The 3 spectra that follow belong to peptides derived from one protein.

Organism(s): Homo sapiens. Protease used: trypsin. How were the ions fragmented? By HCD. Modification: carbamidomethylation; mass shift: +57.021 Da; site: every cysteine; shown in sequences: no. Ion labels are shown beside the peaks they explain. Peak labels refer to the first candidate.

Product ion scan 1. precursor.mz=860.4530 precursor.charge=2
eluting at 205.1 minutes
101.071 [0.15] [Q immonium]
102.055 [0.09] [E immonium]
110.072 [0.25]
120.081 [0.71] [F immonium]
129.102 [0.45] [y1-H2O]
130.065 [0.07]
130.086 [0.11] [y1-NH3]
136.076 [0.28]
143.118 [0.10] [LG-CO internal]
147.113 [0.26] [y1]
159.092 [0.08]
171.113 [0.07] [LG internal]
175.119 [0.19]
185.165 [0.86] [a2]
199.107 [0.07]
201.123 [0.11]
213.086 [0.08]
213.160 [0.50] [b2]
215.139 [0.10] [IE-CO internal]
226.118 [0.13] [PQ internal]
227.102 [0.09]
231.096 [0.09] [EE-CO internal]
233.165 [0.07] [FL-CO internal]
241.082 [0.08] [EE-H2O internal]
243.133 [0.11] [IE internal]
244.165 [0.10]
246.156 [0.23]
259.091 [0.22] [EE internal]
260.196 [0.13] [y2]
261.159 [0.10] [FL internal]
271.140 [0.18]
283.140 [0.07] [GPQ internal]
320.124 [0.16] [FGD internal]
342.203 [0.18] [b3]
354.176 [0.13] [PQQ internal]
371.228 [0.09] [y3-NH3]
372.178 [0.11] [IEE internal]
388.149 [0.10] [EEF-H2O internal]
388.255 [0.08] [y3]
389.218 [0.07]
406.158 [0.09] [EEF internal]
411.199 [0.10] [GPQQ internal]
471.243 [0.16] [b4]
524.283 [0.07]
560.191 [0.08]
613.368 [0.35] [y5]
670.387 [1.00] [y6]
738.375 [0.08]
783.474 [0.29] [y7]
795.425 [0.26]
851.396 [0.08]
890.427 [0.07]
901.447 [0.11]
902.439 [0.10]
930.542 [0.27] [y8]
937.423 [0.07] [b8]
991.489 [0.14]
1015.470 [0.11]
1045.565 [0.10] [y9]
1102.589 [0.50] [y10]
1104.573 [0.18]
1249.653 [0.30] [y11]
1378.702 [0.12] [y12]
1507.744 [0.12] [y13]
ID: VIEEFGDFLGPQQIK
Assignment confidence: 99%
Runners-up: nothing close

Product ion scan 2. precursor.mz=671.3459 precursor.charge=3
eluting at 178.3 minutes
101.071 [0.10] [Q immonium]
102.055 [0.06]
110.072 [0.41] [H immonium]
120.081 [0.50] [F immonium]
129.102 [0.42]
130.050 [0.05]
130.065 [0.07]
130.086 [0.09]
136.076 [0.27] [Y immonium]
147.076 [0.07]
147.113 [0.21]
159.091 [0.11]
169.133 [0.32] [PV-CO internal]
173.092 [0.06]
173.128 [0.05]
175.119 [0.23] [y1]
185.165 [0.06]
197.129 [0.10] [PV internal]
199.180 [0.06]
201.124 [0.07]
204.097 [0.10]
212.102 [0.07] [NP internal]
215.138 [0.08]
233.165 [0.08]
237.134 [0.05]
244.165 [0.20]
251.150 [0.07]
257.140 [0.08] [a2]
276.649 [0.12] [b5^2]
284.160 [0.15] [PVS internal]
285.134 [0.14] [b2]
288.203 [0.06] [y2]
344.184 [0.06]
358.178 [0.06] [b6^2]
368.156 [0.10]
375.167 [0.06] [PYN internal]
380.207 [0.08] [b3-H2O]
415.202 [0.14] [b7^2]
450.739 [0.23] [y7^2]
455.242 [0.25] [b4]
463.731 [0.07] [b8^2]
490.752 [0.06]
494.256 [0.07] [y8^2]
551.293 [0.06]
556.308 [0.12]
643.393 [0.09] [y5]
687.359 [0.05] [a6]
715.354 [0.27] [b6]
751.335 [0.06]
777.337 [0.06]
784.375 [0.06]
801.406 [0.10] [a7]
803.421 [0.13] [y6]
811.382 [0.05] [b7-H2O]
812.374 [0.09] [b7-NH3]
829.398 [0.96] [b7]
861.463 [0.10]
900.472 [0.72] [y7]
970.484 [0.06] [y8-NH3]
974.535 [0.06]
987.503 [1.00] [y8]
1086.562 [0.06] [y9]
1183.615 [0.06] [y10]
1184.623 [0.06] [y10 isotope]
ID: HFLGPYNPVSPCQNILR
Assignment confidence: 99%
Runners-up: nothing close

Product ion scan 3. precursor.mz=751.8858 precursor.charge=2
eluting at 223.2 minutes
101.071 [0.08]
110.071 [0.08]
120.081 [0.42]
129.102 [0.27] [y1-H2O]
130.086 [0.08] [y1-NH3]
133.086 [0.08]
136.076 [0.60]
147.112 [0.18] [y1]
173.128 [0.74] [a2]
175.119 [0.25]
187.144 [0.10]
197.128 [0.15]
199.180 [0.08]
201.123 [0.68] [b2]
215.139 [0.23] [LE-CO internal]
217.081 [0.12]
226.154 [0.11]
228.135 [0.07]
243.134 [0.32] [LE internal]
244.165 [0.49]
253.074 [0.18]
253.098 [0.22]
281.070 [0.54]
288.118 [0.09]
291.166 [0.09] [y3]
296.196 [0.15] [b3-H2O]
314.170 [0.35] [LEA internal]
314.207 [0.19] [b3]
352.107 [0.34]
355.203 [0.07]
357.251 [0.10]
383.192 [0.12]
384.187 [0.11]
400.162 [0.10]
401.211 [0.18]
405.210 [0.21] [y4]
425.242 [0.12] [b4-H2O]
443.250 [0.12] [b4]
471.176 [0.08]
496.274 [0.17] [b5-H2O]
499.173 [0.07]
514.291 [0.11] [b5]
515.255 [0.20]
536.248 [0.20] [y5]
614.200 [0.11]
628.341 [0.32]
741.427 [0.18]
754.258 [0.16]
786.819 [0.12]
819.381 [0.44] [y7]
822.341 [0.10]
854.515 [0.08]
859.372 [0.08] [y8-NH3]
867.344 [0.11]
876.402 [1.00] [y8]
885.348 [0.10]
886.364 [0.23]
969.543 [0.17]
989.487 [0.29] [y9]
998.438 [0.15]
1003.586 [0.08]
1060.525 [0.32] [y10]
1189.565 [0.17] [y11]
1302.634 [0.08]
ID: SILEALGPWMNSGK
Assignment confidence: 99%
Runners-up: nothing close

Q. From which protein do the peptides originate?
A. Maestro heat-like repeat-containing protein family member 7 (MROH7, Q68CQ1).

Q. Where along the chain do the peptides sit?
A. SILEALGPWMNSGK (562-575), HFLGPYNPVSPCQNILR (664-680), VIEEFGDFLGPQQIK (681-695).

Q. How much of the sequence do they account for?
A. The protein has 1323 residues and they cover 46 of them (3%).